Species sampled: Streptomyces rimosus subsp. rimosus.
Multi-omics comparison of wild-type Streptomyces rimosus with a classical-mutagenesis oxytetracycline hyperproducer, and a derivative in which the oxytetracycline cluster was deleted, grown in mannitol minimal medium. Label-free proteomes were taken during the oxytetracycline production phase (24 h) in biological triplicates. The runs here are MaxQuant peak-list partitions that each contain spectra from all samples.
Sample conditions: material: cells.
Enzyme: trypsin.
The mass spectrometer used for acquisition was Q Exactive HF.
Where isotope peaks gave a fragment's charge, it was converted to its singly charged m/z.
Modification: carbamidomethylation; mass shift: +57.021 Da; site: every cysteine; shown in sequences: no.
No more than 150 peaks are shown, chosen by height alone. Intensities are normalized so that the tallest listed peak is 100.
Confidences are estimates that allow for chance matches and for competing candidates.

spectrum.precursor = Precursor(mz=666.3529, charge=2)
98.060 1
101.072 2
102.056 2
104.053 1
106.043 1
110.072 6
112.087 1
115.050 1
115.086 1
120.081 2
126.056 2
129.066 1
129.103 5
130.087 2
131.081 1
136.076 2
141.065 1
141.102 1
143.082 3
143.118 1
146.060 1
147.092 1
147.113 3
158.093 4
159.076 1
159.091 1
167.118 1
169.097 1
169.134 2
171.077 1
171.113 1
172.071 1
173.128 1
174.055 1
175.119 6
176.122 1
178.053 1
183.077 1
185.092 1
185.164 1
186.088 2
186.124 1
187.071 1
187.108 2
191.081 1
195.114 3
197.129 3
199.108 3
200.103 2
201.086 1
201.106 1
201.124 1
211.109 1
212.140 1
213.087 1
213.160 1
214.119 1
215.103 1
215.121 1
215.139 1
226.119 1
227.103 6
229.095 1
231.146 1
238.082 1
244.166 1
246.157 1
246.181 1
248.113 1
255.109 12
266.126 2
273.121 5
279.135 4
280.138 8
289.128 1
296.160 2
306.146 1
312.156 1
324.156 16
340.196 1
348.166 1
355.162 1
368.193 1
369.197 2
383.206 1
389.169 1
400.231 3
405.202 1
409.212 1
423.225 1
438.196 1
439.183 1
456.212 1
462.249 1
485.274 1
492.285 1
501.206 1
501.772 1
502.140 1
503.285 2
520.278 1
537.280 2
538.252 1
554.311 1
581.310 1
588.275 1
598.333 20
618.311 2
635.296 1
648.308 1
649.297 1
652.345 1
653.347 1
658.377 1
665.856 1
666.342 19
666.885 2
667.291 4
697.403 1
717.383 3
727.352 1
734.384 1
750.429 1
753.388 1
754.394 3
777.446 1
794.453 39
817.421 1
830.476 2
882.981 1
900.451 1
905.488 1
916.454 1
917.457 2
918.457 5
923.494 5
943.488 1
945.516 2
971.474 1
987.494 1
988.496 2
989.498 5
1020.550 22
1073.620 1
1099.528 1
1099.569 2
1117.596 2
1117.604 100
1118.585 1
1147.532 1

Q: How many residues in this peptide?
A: It has 13 residues.

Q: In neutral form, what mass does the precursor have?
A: Taking the proton mass 1.00728 off the m/z and then multiplying by 2 gives 1330.691 Da.

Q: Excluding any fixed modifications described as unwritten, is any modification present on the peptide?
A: No modification to report.

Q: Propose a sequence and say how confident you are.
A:
  VDPPEPVPTPGAR (confident, 99%)

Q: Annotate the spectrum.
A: 175.119 y1 +R, 246.157 y2 +A, 400.231 y4 +PG, 598.333 y6 +PT, 697.403 y7 +V, 794.453 y8 +P, 923.494 y9 +E, 462.249 y9^2, 1020.550 y10 +P, 1117.596 y11 +P, 215.103 b2 +VD, 312.156 b3 +P, 409.212 b4 +P, 538.252 b5 +E, 158.093 y1-17, 383.206 y4-17, 581.310 y6-17, 340.196 y7-18^2, 905.488 y9-18, 501.772 y10-18^2, 187.108 a2, 226.119 int. PGA, 296.160 int. PTP, 306.146 int. PPE-18, 324.156 int. PPE, 423.225 int. PEPV, 439.183 int. DPPE, 492.285 int. PVPTP, 520.278 int. PPEPV, 102.056 imm(E), 112.087 imm(R-17), 176.122 y1 isotope